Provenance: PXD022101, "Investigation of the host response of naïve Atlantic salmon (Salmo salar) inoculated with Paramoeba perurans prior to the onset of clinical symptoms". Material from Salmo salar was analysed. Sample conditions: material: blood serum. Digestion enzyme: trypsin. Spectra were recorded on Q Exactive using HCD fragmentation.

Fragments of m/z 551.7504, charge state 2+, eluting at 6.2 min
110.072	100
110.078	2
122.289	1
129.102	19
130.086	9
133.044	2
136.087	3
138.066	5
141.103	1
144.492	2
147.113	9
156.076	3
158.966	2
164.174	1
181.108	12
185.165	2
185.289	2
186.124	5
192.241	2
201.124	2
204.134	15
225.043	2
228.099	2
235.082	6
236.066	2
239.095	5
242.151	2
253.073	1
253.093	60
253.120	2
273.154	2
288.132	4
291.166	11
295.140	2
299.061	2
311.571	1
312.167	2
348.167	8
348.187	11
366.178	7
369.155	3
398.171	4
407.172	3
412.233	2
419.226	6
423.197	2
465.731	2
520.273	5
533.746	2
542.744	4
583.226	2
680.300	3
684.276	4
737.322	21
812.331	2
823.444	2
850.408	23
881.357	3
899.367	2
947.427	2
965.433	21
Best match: HDIGC(cam)TAGSGK
Probability: 0.99
Modified residues: carbamidomethylation on C5
Molecular formula: C43H71N15O17S
Theoretical neutral mass: 1101.4873 Da
Error: -1.0 ppm
Share of listed intensity explained: 82%
Bonds covered: 10 of 10
Taxon: Salmo salar
Observed mass: 1101.486 Da
Peaks accounted for: H immonium 110.072, y1-H2O 129.102, y1-NH3 130.086, C(cam) immonium 133.044, y1 147.113, y2-H2O 186.124, y2 204.134, b2-H2O 235.082, b2 253.093, y3-H2O 273.154, y3 291.166, b3-H2O 348.167, y4 348.187, b3 366.178, b7-H2O^2 369.155, y5 419.226, b4 423.197, y6 520.273, parent-H2O^2 542.744, b5 583.226, y7 680.300, b6 684.276, y8 737.322, b8 812.331, y9 850.408, b9-H2O 881.357, b9 899.367, y10-H2O 947.427, y10 965.433